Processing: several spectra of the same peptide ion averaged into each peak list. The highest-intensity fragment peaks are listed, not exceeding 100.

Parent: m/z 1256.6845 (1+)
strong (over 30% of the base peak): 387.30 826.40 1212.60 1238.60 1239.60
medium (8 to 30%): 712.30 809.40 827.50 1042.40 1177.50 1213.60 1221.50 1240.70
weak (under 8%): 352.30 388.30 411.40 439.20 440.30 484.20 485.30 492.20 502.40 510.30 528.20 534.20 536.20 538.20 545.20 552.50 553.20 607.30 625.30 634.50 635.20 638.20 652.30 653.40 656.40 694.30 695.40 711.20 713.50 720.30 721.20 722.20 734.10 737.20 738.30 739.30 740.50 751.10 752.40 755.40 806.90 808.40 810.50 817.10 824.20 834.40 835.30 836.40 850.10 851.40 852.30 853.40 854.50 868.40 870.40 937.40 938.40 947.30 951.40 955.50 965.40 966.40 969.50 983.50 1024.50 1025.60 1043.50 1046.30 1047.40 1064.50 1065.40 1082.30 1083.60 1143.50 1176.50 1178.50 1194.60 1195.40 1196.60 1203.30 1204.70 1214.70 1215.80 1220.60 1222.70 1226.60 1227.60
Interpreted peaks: 387.30 y3+; 712.30 y6+; 826.40 y7+; 1042.40 y9+; 809.40 y7-NH3+; 1238.60 parent-H2O+; 388.30 y3+ M+1; 810.50 y7-NH3+ M+1; 827.50 y7+ M+1; 1043.50 y9+ M+1
Leading candidate: LTSENPIDLVR (confidence 99%)
Modifications: none | Species: Escherichia coli | Residues whose order the peaks leave open: L1-T2, S3-E4, P6-D8, L9-R11

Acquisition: Origin (species): Escherichia coli. Precursors were fragmented using CID. Fragment masses are of low resolution, good to about 0.5 m/z.